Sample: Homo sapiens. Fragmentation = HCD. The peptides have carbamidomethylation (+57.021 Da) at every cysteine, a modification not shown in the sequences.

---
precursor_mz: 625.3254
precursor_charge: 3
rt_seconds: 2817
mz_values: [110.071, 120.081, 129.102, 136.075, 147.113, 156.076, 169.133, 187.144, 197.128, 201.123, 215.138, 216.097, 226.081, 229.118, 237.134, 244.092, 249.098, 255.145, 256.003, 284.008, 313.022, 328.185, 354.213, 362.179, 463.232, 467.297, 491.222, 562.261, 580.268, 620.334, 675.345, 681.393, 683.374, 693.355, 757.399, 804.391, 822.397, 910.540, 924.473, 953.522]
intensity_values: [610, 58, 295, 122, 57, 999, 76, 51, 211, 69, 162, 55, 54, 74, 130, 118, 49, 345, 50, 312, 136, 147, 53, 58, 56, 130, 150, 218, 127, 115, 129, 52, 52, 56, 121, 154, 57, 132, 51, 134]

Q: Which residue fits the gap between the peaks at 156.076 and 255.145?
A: Measured gap 99.069 versus residue mass 99.068: a match to valine (V).

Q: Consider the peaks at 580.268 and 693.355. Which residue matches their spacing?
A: The distance between the peaks is 113.087, which fits the residue mass of leucine or isoleucine (L/I), 113.084.

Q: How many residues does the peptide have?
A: Length: 16 residues.

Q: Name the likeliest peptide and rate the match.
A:
- ELEHALEKNEVDLVVH | 0.99

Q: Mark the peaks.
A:
- y1, 156.076
- y2, 255.145
- y3, 354.213
- y4, 467.297
- y6, 681.393
- y8, 924.473
- y12^2, 683.374
- b5, 580.268
- b6, 693.355
- b7, 822.397
- y2-H2O, 237.134
- b4-H2O, 491.222
- b5-H2O, 562.261
- b6-H2O, 675.345
- b7-H2O, 804.391
- a2, 215.138
- internal EV-CO, 201.123
- internal NE-CO, 216.097
- internal NE-H2O, 226.081
- internal EV, 229.118
- internal NE, 244.092
- internal VDL, 328.185
- imm(H), 110.071

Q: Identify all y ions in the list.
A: y1, y2, y3, y4, y6, y8 and y12.

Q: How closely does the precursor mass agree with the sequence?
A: The m/z calculates to 625.3267, so the error is -2.0 ppm.